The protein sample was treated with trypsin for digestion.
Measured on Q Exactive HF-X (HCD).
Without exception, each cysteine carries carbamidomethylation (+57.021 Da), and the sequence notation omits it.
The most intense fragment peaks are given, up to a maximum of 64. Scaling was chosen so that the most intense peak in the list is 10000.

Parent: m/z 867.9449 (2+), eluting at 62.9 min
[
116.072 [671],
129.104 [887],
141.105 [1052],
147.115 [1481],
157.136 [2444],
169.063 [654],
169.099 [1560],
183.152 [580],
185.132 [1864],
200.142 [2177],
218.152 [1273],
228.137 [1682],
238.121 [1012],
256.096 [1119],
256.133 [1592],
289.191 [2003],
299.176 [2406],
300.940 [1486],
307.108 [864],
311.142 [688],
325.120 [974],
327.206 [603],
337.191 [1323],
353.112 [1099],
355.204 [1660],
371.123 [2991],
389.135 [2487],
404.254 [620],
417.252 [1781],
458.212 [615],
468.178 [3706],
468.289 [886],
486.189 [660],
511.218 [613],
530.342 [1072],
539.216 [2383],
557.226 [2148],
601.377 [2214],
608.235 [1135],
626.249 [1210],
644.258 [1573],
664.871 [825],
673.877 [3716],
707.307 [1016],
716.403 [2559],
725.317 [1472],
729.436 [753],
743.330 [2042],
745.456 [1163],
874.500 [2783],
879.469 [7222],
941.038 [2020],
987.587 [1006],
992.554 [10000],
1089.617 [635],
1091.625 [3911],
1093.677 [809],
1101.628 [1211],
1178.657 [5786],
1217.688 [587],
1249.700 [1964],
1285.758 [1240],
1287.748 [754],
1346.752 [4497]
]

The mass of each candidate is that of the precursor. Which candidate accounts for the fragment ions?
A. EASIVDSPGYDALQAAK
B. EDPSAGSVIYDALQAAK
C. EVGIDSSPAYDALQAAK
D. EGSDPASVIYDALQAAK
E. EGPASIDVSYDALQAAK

Answer: D

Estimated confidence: secure, 99%
Ions assigned: 992.554 -> y9, 879.469 -> y8, 1178.657 -> y11, 1346.752 -> y13, 1091.625 -> y10, 673.877 -> y13^2, 468.178 -> b5-H2O, 371.123 -> b4-H2O, 716.403 -> y7, 389.135 -> b4, 157.136 -> int AL-CO, 539.216 -> b6-H2O, 601.377 -> y6, 200.142 -> y2-H2O, 557.226 -> b6, 743.330 -> b8, 289.191 -> y3, 1249.700 -> y12, 185.132 -> int AL, 417.252 -> y4, 355.204 -> int PASV, 256.133 -> int PAS, 644.258 -> b7, 169.099 -> int PA, 147.115 -> y1, 725.317 -> b8-H2O, 218.152 -> y2, 626.249 -> b7-H2O, 256.096 -> b3-H2O, 530.342 -> y5, 141.105 -> int PA-CO, 238.121 -> int PAS-H2O, 129.104 -> y1-H2O, 468.289 -> int PASVI, 664.871 -> y13-H2O^2, 486.189 -> b5, 169.063 -> b2-H2O